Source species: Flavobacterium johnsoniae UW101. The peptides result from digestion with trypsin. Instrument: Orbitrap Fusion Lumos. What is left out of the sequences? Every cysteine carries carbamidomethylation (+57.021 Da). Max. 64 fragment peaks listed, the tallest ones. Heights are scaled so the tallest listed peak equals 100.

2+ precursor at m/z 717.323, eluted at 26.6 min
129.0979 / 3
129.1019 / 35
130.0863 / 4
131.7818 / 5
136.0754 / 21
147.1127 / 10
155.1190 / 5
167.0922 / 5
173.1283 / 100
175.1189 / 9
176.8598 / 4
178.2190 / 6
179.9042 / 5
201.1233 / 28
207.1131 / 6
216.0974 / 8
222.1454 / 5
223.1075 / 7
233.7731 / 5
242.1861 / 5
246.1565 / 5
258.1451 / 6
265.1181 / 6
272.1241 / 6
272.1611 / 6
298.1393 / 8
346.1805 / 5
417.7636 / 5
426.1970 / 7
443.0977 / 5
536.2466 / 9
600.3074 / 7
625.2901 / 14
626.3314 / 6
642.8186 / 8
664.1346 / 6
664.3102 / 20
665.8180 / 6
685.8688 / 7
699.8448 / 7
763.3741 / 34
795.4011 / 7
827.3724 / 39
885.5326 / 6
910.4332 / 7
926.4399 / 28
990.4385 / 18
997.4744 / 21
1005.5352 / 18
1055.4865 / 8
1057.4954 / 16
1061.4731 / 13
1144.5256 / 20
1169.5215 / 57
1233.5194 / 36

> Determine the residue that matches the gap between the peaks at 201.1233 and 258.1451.
A residue mass of 57.0215, that of glycine (G), matches the observed gap of 57.0218.

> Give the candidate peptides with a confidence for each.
{"TVGDAYYQE[+14.0157]M[+15.9949]AR": 0.90}

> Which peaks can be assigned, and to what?
a2 at 173.1283 | y10-CH4SO at 1169.5215 | y6 at 827.3724 | y10 at 1233.5194 | y6-CH4SO at 763.3741 | y7-CH4SO at 926.4399 | b2 at 201.1233 | y8-CH4SO at 997.4744 | imm. Y at 136.0754 | y5 at 664.3102 | y7 at 990.4385 | y8 at 1061.4731 | y4 at 536.2466 | y1 at 175.1189 | y5-CH4SO at 600.3074 | b5-H2O at 426.1970 | internal QE[+14.0157] at 272.1241 | b3 at 258.1451 | y2 at 246.1565

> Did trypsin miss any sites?
No site was missed.

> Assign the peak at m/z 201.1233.
m/z 201.1233: b2, the first 2 residues (TV), charge 1+.

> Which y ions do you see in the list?
y1, y2, y4, y5, y6, y7, y8 and y10.

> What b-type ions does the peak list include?
b2 and b3.